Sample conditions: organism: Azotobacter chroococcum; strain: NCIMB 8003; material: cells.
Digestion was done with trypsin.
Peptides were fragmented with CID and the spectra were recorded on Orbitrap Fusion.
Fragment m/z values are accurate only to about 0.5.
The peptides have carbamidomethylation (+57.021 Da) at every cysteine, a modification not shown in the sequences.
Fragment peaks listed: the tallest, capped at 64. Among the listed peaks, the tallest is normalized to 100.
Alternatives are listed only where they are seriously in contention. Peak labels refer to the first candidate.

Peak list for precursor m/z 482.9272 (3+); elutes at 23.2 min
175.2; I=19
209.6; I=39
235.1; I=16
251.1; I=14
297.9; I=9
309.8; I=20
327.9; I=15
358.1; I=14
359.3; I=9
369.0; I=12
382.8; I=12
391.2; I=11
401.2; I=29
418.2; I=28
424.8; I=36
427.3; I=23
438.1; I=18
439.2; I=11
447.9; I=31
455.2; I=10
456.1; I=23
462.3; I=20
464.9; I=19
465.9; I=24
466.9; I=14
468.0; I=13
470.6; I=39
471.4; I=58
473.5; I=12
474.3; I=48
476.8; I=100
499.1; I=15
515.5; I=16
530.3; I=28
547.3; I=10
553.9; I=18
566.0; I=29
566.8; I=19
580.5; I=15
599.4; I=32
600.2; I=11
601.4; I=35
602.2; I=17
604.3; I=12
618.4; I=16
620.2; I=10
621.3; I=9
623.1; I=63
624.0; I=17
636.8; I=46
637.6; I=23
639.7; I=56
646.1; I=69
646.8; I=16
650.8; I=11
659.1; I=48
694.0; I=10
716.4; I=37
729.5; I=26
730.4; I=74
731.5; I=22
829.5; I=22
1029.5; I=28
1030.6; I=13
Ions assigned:
| m/z | ion |
|---|---|
| 730.4 | b6 |
| 636.8 | b11++ |
| 209.6 | y3++ |
| 424.8 | y7++ |
| 599.4 | b5 |
| 401.2 | y3-NH3 |
| 1029.5 | b9 |
| 530.3 | y4-NH3 |
| 418.2 | y3 |
| 829.5 | b7 |
| 731.5 | b6 isotope |
| 309.8 | y5++ |
| 175.2 | y1 |
| 553.9 | y9++ |
| 515.5 | b9++ |
| 618.4 | y5 |
| 1030.6 | b9 isotope |
| 600.2 | b5 isotope |
| 547.3 | y4 |
Assignment: IAREEMVAESRR [near certain]
Modified residues: none; Calculated mass: 1445.7409 Da; Error: +13.0 ppm; Explained intensity: 31%; Backbone bonds with an ion: 7 of 11; Measured neutral mass: 1445.760 Da; Order taken from the database: I1-R3, S10-R11